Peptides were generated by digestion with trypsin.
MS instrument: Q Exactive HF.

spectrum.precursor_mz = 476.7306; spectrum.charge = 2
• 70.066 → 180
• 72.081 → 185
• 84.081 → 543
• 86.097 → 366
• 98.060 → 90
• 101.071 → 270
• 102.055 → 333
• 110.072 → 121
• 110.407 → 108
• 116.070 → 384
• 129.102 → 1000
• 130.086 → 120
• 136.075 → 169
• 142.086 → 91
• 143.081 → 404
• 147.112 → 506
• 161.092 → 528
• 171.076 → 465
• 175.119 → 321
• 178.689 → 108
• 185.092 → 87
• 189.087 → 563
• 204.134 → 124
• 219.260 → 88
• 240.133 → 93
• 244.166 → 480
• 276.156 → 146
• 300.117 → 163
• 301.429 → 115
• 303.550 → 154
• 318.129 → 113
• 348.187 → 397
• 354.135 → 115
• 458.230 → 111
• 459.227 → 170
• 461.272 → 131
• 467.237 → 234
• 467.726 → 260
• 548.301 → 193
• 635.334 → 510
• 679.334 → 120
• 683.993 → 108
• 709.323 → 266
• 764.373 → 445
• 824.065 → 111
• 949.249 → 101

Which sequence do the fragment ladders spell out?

Precursor: m/z 476.7306; charge: 2+; neutral mass: 951.447 Da.

The y series goes from the C-terminus, and its starting value is water plus a proton (19.018):
y1 147.112: +128.094 = K
y2 204.134: +57.022 = G
y4 348.187: +144.053 = a gap that may be G + S (this step gives no order)
y5 461.272: +113.085 = L/I
y6 548.301: +87.029 = S
y7 635.334: +87.033 = S
y8 764.373: +129.039 = E
From the final y ion to the whole peptide (MH+): 188.08 = a gap that may be G + M, or S + T (this step gives no order)

Series: b; read from: N-terminus; start: a proton (1.007):
b2 189.087: +188.080 = a gap that may be G + M, or S + T (this step gives no order)
b3 318.129: +129.042 = E

From these steps alone: [gap 188.080]ESSL[gap 144.053]GK. I and L are not distinguished.

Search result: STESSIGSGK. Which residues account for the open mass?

- ST: calculated 188.080, observed 188.080
- GS: calculated 144.053, observed 144.053
The peptide's calculated mass is 951.451 Da.

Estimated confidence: 99%
Assigned peaks: y1 = 147.112; y2 = 204.134; y4 = 348.187; y5 = 461.272; y6 = 548.301; y7 = 635.334; y8 = 764.373; b2 = 189.087; b3 = 318.129; y1-H2O = 129.102; y1-NH3 = 130.086; b2-H2O = 171.076; b3-H2O = 300.117; a2 = 161.092; precursor-H2O²⁺ = 467.726; immonium K-NH3 = 84.081; immonium L/I = 86.097; immonium E = 102.055